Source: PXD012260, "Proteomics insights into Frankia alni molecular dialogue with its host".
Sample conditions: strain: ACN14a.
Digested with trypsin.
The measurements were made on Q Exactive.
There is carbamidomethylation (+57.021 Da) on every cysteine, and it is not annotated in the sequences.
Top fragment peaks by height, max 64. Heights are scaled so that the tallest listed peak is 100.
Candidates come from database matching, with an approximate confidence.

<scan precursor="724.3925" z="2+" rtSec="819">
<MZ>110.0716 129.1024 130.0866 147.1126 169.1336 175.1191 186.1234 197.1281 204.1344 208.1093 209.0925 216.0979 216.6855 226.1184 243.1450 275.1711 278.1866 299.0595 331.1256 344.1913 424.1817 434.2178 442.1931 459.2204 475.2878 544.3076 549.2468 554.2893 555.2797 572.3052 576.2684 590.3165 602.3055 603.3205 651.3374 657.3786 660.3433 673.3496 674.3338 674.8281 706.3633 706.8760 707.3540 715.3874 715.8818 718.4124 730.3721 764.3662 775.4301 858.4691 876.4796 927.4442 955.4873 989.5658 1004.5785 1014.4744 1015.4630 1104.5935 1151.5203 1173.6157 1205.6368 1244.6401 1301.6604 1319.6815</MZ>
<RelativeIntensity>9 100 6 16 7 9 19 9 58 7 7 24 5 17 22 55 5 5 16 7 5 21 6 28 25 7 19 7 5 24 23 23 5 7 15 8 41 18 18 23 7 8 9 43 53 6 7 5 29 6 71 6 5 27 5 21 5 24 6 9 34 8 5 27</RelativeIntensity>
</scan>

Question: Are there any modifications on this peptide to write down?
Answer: Modifications to report: none.

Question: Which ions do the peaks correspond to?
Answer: 147.11 is y1, 204.13 is y2, 275.17 is y3, 475.29 is y5, 590.32 is y6, 718.41 is y7, 775.43 is y8, 876.48 is y9, 989.57 is y10, 1104.59 is y11, 1205.64 is y12, 603.32 is y12++, 1319.68 is y13, 660.34 is y13++, 243.15 is b2, 344.19 is b3, 459.22 is b4, 572.31 is b5, 673.35 is b6, 730.37 is b7, 858.47 is b8, 1173.62 is b11, 1244.64 is b12, 1301.66 is b13, 651.34 is b13++, 129.10 is y1-H2O, 130.09 is y1-NH3, 186.12 is y2-H2O, 226.12 is b2-NH3, 442.19 is b4-NH3, 554.29 is b5-H2O, 555.28 is b5-NH3, 955.49 is b9-H2O, 544.31 is a5, 715.39 is precursor-H2O++, 715.88 is precursor-NH3++, 216.10 is internal NT, 331.13 is internal NTD

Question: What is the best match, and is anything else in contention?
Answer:
1) KNTDITGKDSLAGK	99%

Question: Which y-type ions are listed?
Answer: y1, y2, y3, y5, y6, y7, y8, y9, y10, y11, y12 and y13.

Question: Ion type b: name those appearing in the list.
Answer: b2, b3, b4, b5, b6, b7, b8, b11, b12 and b13.

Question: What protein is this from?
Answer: Glutamate binding protein of ABC transporter system (FRAAL5714, Q0RDX0), residues 189 to 202.

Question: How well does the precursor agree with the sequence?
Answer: Taking 724.3912 as the calculated m/z, the error equals +1.8 ppm.